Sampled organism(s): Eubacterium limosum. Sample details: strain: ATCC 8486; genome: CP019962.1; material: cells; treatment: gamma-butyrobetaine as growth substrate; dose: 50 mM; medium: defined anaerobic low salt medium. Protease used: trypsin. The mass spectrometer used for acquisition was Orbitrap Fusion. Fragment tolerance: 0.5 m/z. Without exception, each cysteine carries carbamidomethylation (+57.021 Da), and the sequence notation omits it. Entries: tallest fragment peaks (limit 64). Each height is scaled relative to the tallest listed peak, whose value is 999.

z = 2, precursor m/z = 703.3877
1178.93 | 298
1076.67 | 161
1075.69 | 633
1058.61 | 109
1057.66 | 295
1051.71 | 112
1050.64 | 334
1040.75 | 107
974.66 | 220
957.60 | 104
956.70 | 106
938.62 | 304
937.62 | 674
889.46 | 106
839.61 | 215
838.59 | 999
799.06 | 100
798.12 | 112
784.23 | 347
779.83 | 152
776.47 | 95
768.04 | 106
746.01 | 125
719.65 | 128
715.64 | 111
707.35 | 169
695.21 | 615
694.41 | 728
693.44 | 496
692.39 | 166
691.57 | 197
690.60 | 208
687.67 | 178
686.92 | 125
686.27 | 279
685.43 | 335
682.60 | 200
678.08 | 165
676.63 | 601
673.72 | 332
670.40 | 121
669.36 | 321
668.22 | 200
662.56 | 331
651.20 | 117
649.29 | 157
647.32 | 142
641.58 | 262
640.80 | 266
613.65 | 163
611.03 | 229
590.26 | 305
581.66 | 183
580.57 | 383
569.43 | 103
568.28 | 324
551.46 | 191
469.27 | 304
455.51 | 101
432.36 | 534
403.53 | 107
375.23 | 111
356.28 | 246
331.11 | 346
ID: INQIVFTSATPSK
Certainty: 99%
Modifications: none | Molecular formula: C63H104N16O20 | Error: -0.3 ppm | Intensity explained: 46% | Cleavages seen: 8 of 12 | Protein's organism: Eubacterium limosum | Neutral mass: 1404.761 Da | Order not shown by the fragments: I1-N2, S8-A9, P11-K13
Labelled peaks: 331.11 -> y3; 356.28 -> b3; 432.36 -> y4; 469.27 -> b4; 551.46 -> b5-17; 568.28 -> b5; 569.43 -> b5 M+1; 590.26 -> y6; 694.41 -> parent-18^2; 715.64 -> b6; 838.59 -> y8; 839.61 -> y8 M+1; 937.62 -> y9; 938.62 -> y9 M+1; 956.70 -> b9-18; 974.66 -> b9; 1050.64 -> y10; 1051.71 -> y10 M+1; 1057.66 -> b10-18; 1075.69 -> b10; 1076.67 -> b10 M+1; 1178.93 -> y11